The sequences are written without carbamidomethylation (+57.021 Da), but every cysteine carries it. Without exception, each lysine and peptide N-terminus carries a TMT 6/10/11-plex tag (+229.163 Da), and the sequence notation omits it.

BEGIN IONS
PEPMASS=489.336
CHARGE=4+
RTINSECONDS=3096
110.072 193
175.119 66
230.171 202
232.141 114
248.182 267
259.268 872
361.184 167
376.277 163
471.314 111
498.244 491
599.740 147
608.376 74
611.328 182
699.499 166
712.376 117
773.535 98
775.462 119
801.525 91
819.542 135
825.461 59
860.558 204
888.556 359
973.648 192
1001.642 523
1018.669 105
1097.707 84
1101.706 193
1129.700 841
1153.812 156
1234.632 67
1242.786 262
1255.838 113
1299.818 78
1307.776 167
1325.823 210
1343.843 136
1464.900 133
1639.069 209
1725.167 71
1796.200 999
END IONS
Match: DKVPKPLLK
Conf.: 90%
Alternative assignments: n/a
Modified residues: only the fixed ones
Chemical formula: C81[13C]16H168N16[15N]4O20
Monoisotopic mass: 1953.3162 Da
Matched intensity: 11%
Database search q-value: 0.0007
Observed mass: 1953.315 Da
Order not fixed by the main ion series: D1-V3, P4-K5, P6-L8
Ions assigned:
230.171 whole tag
699.499 y4
376.277 y1
1153.812 y6
1255.838 b5
773.535 a3
801.525 b3

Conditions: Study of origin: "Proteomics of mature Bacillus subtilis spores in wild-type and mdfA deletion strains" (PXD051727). Species of origin: Bacillus subtilis PY79. The sample: strain: PY79; material: mature spores; extract: high pH reversed-phase peptide fraction; fraction: 7. The proteins underwent trypsin digestion. Measured on Orbitrap Fusion.